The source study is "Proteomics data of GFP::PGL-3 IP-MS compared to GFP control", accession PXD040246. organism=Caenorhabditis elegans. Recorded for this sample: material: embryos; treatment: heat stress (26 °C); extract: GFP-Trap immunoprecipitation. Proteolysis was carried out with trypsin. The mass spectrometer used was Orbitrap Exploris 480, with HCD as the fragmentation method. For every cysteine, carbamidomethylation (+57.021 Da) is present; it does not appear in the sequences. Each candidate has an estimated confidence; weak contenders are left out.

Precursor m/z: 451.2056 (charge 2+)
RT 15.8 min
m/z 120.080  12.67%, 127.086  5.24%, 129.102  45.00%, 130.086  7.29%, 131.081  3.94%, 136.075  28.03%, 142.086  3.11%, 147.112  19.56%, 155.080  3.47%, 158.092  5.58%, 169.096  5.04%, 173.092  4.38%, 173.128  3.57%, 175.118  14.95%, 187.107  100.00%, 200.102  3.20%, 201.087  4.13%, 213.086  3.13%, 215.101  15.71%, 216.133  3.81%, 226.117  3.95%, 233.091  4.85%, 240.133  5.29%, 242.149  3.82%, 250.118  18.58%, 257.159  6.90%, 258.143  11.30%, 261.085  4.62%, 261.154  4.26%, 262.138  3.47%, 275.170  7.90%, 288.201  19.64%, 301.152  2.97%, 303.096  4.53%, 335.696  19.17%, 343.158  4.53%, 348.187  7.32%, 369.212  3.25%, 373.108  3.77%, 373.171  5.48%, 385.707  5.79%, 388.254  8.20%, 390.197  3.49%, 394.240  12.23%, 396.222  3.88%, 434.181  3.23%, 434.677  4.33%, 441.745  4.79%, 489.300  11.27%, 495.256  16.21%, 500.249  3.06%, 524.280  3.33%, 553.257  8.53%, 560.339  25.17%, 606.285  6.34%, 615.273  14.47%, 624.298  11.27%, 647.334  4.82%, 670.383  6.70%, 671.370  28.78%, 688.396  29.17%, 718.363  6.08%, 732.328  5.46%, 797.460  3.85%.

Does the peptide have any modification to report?
None to report.

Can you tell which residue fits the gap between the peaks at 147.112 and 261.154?
The residue matching the gap of 114.042 is asparagine (N), residue mass 114.043.

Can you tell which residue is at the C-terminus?
Lysine [K].

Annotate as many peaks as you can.
120.080 → imm F
129.102 → y1-H2O
130.086 → y1-NH3
136.075 → imm Y
147.112 → y1
250.118 → a2
261.085 → b2-NH3
261.154 → y2
348.187 → y3
495.256 → y4
606.285 → y5-H2O
624.298 → y5

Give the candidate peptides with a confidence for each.
NYEFSNK
Confidence: secure, 98%

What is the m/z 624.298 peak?
The identity of the m/z 624.298 peak is y5: the last 5 residues (EFSNK), charge 1+.

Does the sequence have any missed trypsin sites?
No missed sites.

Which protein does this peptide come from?
Protein KTI12 homolog (CELE_Y57G11C.43, Q7YTI4), residues 47 to 53.